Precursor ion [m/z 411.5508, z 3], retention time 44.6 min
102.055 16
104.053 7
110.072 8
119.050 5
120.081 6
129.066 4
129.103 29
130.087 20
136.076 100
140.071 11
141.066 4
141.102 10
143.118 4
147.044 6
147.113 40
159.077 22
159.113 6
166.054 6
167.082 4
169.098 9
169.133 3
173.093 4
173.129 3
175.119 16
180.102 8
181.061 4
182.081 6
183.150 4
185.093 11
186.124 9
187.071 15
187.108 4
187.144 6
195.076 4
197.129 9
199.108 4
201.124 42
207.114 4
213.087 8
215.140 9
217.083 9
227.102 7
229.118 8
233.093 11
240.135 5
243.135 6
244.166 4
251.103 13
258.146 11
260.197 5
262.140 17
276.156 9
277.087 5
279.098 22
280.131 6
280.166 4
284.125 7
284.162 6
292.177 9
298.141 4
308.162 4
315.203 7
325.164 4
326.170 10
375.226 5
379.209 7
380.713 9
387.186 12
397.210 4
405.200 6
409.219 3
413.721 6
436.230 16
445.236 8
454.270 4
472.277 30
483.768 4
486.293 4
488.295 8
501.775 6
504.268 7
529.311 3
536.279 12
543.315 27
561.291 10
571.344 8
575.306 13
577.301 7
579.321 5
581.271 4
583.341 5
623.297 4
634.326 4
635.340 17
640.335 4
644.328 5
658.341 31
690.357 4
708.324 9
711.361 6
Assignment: ETIEK(cam)AVEEK
Probability correct: 0.90
Modified residues: carbamidomethylation on K5
Elemental formula: C52H89N13O21
Monoisotopic mass: 1231.6296 Da
Error: +0.8 ppm
Matched intensity: 26%
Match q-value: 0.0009
Protein match: Endoplasmic reticulum chaperone BiP (HSPA5, Q90593)
Residues: 590-599
Neutral mass: 1231.631 Da
Peak identities:
102.055: a1
129.103: y1-H2O
130.087: y1-NH3
147.113: y1
213.087: b2-H2O
258.146: y2-H2O
276.156: y2
326.170: b3-H2O
380.713: y6++
387.186: y3-H2O
405.200: y3
436.230: y7-H2O++
445.236: y7++
501.775: y8++
504.268: y4
575.306: y5
640.335: b5-H2O
658.341: b5
711.361: b6-H2O

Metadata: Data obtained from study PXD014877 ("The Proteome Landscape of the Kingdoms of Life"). Sample conditions: organism: Gallus gallus; fraction: high-pH fraction 7. The proteins were cleaved with trypsin. Instrument and fragmentation method: Q Exactive, HCD.